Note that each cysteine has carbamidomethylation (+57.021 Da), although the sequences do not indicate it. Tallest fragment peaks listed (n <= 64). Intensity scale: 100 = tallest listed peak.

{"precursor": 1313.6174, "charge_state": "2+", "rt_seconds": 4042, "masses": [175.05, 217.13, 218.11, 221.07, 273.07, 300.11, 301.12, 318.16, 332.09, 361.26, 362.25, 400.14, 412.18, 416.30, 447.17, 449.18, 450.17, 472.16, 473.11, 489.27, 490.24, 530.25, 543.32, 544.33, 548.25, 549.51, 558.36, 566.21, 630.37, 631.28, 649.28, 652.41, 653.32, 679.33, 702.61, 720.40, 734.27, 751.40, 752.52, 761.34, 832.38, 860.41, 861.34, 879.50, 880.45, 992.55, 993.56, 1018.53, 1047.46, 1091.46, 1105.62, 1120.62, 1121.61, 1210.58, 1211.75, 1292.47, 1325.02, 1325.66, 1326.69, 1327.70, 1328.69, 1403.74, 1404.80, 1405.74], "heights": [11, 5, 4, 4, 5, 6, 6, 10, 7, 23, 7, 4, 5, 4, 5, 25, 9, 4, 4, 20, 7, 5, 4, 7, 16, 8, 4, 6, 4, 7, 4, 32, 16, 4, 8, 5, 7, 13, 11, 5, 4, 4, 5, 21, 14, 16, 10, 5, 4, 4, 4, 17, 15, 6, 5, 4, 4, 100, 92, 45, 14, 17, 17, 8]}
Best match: GEMIWCQLFSEPGAGSDLASLTTR
Reliability: 0.90
Lower-ranked matches: none in contention
Mods: only the fixed ones
Molecular formula: C113H176N30O38S2
Calculated mass: 2625.2203 Da
Precursor error: -0.0 ppm
Explained intensity: 7%
Bond coverage: 5 of 23
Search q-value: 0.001
Precursor neutral mass: 2625.220 Da
Order not fixed by the main ion series: G1-M3, I4-L8, F9-G13, A14-D17, L18-T23
Matched peaks:
175.05,y1+
761.34,y7+
1091.46,y11+
318.16,b3+
1018.53,b8+
472.16,y4-H2O+
630.37,y6-H2O+
631.28,y6-NH3+
300.11,b3-H2O+

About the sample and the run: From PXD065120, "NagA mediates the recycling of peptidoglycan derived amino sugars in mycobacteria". In terms of species, the sample is from Mycolicibacterium smegmatis. Experimental condition: material: whole cells; medium: Middlebrook 7H9; time: mid-exponential phase (OD600 0.8); genotype: nagA deletion mutant. Protease used: trypsin. The instrument in this experiment was Orbitrap Fusion. Fragments were measured at unit resolution, so match them within 0.5 m/z.